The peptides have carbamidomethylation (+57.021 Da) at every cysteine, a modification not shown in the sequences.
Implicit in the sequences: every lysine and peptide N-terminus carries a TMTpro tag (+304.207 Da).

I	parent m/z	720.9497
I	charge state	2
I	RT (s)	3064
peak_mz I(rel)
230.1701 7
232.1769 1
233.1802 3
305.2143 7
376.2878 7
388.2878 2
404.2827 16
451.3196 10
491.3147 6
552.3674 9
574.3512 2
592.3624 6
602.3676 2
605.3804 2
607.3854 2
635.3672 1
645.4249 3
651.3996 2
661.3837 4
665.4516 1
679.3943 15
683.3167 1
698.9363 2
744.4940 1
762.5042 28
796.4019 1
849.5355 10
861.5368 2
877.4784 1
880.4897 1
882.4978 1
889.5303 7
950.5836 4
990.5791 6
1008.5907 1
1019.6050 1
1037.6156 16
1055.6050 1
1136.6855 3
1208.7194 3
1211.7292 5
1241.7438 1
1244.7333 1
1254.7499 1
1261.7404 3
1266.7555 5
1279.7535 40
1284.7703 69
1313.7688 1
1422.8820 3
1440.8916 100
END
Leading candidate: VSTSPLTK
How sure: confident, 99%
Modifications: only the fixed ones | Molecular formula: C52[13C]14H115N11[15N]4O19 | Monoisotopic mass: 1439.8845 Da | Precursor mass error: +0.3 ppm | Cleavages seen: 7 of 7 | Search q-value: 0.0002 | Residues whose order the peaks leave open: none
Assigned peaks: 451.32 -> y1+ | 552.37 -> y2+ | 665.45 -> y3+ | 762.50 -> y4+ | 849.54 -> y5+ | 950.58 -> y6+ | 1037.62 -> y7+ | 404.28 -> b1+ | 491.31 -> b2+ | 592.36 -> b3+ | 679.39 -> b4+ | 889.53 -> b6+ | 990.58 -> b7+ | 744.49 -> y4-H2O+ | 1019.61 -> y7-H2O+ | 574.35 -> b3-H2O+ | 661.38 -> b4-H2O+ | 376.29 -> a1+ | 651.40 -> a4+ | 861.54 -> a6+ | 1440.89 -> precursor+ | 305.21 -> tag ion

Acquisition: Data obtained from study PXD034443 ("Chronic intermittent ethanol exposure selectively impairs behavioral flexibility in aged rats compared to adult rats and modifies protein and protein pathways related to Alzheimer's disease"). Biological source: Rattus norvegicus. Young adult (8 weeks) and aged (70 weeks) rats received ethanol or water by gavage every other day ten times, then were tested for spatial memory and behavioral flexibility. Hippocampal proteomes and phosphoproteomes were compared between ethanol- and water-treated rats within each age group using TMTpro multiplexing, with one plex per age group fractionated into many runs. Experimental condition: material: hippocampus; time: young adult (8 weeks old at start); tmt mix: ethanol gavage and water gavage rats; fraction: 13. Proteolysis was carried out with trypsin. Measured on Q Exactive HF.